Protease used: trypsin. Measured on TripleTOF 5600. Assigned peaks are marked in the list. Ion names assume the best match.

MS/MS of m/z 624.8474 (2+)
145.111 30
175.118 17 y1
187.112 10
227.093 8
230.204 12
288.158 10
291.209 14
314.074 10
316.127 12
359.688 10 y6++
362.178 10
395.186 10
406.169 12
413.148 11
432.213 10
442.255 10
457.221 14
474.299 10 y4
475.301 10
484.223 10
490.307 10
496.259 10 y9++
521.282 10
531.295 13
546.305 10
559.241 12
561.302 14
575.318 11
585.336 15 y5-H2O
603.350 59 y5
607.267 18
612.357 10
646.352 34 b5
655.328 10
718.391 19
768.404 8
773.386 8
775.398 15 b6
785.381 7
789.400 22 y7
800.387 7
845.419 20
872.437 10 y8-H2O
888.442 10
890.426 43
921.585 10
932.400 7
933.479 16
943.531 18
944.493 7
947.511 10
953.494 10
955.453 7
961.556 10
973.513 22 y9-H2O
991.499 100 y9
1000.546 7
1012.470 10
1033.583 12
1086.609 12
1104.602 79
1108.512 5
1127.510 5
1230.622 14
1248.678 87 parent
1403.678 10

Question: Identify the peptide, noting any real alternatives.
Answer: [iTRAQ4plex]-ITTADESVIR, 0.99

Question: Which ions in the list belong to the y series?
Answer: y1, y4, y5, y6, y7 and y9.

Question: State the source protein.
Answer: TetR/AcrR family transcriptional regulator (DN052_14785, A0A2W1KBU0), residues 99 to 108.